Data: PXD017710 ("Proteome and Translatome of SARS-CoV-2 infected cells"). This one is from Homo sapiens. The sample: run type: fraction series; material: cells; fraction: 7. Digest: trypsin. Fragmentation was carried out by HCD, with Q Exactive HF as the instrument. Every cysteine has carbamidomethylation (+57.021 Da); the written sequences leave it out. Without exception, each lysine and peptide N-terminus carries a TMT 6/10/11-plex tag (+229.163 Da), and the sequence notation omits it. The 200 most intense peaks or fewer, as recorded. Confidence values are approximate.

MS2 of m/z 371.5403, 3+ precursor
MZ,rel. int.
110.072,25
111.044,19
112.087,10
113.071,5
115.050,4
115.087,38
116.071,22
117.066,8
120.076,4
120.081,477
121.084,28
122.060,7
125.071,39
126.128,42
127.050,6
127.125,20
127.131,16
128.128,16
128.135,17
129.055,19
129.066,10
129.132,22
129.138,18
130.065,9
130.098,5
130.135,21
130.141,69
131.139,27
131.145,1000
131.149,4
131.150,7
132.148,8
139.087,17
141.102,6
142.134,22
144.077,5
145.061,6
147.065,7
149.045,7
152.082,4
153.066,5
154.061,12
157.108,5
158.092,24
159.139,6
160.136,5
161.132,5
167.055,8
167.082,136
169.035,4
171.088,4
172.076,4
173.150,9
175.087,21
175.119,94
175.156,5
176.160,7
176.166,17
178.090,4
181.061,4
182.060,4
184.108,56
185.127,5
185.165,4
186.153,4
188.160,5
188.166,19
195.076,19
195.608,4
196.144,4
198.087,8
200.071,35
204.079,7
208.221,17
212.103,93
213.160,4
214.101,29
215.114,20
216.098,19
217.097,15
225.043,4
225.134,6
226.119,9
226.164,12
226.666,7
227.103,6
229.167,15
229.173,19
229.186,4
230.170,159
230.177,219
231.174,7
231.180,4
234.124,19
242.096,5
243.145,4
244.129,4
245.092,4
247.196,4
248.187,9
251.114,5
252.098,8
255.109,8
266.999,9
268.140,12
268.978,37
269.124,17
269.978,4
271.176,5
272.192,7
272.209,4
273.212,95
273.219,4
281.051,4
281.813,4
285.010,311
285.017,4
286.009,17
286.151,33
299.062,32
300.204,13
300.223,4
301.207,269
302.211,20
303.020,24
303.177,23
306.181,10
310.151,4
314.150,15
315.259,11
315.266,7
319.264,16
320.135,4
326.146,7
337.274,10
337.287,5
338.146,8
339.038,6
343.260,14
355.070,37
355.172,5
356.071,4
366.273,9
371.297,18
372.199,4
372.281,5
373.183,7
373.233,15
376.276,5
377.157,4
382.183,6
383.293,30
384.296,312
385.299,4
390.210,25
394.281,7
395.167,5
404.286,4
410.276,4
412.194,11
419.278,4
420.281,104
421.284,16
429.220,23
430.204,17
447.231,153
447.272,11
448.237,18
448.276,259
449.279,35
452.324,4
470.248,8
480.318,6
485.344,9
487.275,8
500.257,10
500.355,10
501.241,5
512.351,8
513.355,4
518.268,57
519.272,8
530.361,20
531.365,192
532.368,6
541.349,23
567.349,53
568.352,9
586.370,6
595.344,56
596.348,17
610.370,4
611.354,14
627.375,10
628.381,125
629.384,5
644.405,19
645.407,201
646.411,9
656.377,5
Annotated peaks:
y1	175.119
y2	303.177
y3	390.210
y3 2+	195.608
y4	447.231
y5	518.268
b1	301.207
b2	448.276
b3	595.344
y1-H2O	157.108
y1-NH3	158.092
y2-NH3	286.151
y3-H2O	372.199
y3-NH3	373.183
y4-H2O	429.220
y4-NH3	430.204
y4-H2O 2+	215.114
y5-H2O	500.257
y5-NH3	501.241
a1	273.212
a2	420.281
a3	567.349
internal-AGS-H2O	198.087
internal-AGS	216.098
immonium R-NH3	112.087
immonium F	120.081
whole tag	230.170
tag reporter	126.128
tag reporter	127.125
tag reporter	127.131
tag reporter	128.128
tag reporter	128.135
tag reporter	129.132
tag reporter	129.138
tag reporter	130.135
tag reporter	130.141
tag reporter	131.139
tag reporter	131.145
tag reporter	131.149
tag reporter	131.150
immonium F iso1	121.084
tag reporter iso1	132.148
whole tag iso1	231.174
b1 iso1	302.211
a2 iso1	421.284
y4 iso1	448.237
b2 iso1	449.279
y5 iso1	519.272
a3 iso1	568.352
b3 iso1	596.348
Possible peptides:
* AFFAGSQR: 99%
Monoisotopic mass: 1111.5977 Da
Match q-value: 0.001
Protein: Neutral alpha-glucosidase AB (GANAB, Q14697)
Species: Homo sapiens